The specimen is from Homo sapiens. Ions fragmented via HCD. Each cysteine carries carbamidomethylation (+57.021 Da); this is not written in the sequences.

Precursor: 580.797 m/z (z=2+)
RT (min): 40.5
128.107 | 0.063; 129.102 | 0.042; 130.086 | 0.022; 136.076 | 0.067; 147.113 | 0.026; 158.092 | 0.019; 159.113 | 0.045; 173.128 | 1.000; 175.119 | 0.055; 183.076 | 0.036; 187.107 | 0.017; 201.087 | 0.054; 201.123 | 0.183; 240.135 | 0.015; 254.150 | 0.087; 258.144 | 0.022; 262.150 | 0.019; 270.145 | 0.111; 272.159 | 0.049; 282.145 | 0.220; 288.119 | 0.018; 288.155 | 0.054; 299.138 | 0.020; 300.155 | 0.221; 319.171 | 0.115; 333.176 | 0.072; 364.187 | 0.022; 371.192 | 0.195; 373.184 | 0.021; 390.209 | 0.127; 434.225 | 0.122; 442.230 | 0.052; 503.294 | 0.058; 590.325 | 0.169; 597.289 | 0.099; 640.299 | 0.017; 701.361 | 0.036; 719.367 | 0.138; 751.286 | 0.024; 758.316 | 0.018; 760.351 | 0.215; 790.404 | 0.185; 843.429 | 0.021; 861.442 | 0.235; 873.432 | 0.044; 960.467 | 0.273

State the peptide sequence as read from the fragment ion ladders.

The precursor's neutral mass is 1159.579 Da, given m/z 580.797 and charge 2+.

In the y series, reading runs from the C-terminus and begins at water plus a proton (19.018):
y1 175.119: +156.101 = R
y2 262.150: +87.031 = S
y3 319.171: +57.021 = G
y4 390.209: +71.038 = A
y5 503.294: +113.085 = L/I
y6 590.325: +87.031 = S
y7 719.367: +129.042 = E
y8 790.404: +71.037 = A
y9 861.442: +71.038 = A
Gap from the last y ion to MH+: 299.14 = maybe L/I + W; order not shown

Starting from a proton (1.007), the b series reads from the N-terminus:
b2 201.087: +200.080 = maybe A + E; order not shown
b3 300.155: +99.068 = V
b4 371.192: +71.037 = A
b5 442.230: +71.038 = A

Together the steps give [200.080]VAAESLAGSR, with each open stretch written as its mass. Each L may be isoleucine.

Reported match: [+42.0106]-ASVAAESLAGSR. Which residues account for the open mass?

[+42.0106]-AS accounts for the 200.080 gap (calc. 200.080).
The whole peptide comes to 1159.583 Da, against 1159.579 measured.

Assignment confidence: 99%
Peaks accounted for: y1 = 175.119; y2 = 262.150; y3 = 319.171; y4 = 390.209; y5 = 503.294; y6 = 590.325; y7 = 719.367; y8 = 790.404; y9 = 861.442; b2 = 201.087; b3 = 300.155; b4 = 371.192; b5 = 442.230; y1-17 = 158.092; y4-17 = 373.184; y7-18 = 701.361; y9-18 = 843.429; b2-18 = 183.076; b3-18 = 282.145; b7-18 = 640.299; a3 = 272.159; internal SV-28 = 159.113; internal SL-28 = 173.128; internal SV = 187.107; internal SL = 201.123; internal SVA-18 = 240.135; internal SVA = 258.144; internal AES = 288.119